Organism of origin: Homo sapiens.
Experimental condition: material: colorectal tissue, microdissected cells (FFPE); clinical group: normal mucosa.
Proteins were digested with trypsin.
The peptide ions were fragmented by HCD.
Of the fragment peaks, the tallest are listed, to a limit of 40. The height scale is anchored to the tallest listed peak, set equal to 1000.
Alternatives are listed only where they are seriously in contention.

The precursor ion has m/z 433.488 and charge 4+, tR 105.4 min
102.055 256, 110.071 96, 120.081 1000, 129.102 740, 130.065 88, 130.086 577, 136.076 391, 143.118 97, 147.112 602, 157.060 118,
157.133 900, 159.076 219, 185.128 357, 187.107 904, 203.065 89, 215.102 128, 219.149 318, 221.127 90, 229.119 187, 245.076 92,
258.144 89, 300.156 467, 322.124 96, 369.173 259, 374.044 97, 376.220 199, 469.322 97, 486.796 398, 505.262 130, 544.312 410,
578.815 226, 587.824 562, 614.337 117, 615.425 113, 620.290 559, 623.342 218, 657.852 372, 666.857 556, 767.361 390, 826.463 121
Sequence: ALDVSASDDEIARLKK
Confidence: 99%
Modified residues: none
Chemical formula: C73H127N21O27
Theoretical neutral mass: 1729.9210 Da
Backbone bonds with an ion: 9 of 15
Taxon: Homo sapiens
Order not fixed by the main ion series: A1-L2, D9-I11, A12-K15
Fragment annotation:
immonium E	102.055
y1-H2O	129.102
y1-NH3	130.086
y1	147.112
a2	157.133
SA internal	159.076
b2	185.128
VS internal	187.107
SD internal	203.065
DV internal	215.102
LD internal	229.119
DE internal	245.076
VSA internal	258.144
b3	300.156
ARLK internal	469.322
y8^2	486.796
y9^2	544.312
y10-H2O^2	578.815
y10^2	587.824
y11-H2O^2	614.337
y5	615.425
y11^2	623.342
y12-H2O^2	657.852
y12^2	666.857